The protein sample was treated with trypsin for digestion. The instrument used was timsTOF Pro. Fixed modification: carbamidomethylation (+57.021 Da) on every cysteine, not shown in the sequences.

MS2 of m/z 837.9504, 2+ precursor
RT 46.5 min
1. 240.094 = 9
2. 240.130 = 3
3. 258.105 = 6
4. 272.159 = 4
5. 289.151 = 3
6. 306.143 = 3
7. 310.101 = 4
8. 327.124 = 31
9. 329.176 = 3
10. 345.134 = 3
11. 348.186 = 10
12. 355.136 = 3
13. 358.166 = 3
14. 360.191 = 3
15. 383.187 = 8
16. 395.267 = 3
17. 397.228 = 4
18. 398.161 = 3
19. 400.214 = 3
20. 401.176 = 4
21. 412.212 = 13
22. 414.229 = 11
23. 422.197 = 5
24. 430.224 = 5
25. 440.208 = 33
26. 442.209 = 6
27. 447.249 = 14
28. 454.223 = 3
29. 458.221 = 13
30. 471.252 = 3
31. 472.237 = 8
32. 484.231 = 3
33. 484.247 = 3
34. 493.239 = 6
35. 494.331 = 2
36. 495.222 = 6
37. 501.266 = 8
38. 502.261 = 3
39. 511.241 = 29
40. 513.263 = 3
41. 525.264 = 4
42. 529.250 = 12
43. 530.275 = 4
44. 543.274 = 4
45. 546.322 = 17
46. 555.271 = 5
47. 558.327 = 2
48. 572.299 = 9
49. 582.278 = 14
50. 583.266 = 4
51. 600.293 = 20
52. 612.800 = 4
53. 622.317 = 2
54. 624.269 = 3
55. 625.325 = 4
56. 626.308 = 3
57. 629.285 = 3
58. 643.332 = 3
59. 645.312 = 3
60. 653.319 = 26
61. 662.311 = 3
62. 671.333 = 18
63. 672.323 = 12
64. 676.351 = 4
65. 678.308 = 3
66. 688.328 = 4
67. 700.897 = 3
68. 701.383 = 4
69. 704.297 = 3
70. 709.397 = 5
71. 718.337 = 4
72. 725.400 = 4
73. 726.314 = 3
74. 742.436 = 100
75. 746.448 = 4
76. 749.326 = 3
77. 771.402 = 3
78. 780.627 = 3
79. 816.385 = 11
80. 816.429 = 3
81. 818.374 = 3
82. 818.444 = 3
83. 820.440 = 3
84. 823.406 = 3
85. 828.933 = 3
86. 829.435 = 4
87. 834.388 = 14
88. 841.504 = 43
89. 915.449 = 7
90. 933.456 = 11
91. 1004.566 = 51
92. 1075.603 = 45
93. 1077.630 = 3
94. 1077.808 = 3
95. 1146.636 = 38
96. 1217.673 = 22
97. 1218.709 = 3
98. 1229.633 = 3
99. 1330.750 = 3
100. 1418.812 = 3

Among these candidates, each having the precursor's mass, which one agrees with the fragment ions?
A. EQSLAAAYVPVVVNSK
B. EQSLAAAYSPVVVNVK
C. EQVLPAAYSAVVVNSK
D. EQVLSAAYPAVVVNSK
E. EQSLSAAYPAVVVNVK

A = EQSLAAAYVPVVVNSK.

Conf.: confident, 99%
Peak annotations: {"240.094": "b2-18", "258.105": "b2", "272.159": "SLA internal", "306.143": "AAY internal", "327.124": "b3-18", "329.176": "QSL internal", "345.134": "b3", "348.186": "y3", "400.214": "QSLA internal", "430.224": "y4-17", "440.208": "b4-18", "447.249": "y4", "458.221": "b4", "511.241": "b5-18", "529.250": "b5", "546.322": "y5", "572.299": "a6", "582.278": "b6-18", "583.266": "b6-17", "600.293": "b6", "643.332": "a7", "653.319": "b7-18", "671.333": "b7", "709.397": "y14^2+", "725.400": "y7-17", "742.436": "y7", "816.385": "b8-18", "828.933": "prec-18^2+", "829.435": "prec-17^2+", "834.388": "b8", "841.504": "y8", "915.449": "b9-18", "933.456": "b9", "1004.566": "y9", "1075.603": "y10", "1146.636": "y11", "1217.673": "y12", "1330.750": "y13"}